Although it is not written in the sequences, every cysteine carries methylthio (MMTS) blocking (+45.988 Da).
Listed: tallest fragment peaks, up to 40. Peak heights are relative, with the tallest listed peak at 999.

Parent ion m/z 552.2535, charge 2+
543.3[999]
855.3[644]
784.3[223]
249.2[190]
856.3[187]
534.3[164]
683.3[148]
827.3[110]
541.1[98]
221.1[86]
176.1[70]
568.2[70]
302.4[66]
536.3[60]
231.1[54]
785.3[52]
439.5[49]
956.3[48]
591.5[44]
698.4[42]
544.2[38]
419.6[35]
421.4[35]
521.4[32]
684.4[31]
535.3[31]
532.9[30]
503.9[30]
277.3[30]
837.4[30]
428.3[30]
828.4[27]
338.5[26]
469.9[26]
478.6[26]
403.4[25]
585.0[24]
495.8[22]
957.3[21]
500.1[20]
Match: FTATDETYR
Posterior probability: 99%
Modifications: none | Calculated mass: 1102.4931 Da | Mass error: -0.6 ppm | Intensity explained: 72% | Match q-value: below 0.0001 | Source protein: Spectrin beta chain (BEMITA_LOCUS6349, A0A9P0F436) | Measured neutral mass: 1102.492 Da | Residues the ladder does not order: E6-R9
Interpreted peaks: {"221.1": "a2", "231.1": "b2-H2O", "249.2": "b2", "428.3": "y7²⁺", "536.3": "b5", "543.3": "parent-H2O²⁺", "568.2": "y4", "683.3": "y5", "684.4": "y5 iso1", "784.3": "y6", "785.3": "y6 iso1", "837.4": "y7-H2O", "855.3": "y7", "856.3": "y7 iso1", "956.3": "y8", "957.3": "y8 iso1"}

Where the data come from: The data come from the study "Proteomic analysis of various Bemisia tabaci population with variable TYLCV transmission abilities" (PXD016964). The sample under study is from Bemisia tabaci. Conditions of this sample: material: whole adult insects; medium: cotton seedlings. Digest: trypsin. Tandem mass spectra were obtained on LTQ Orbitrap Velos. MS2 resolution: low (0.5 m/z tolerance).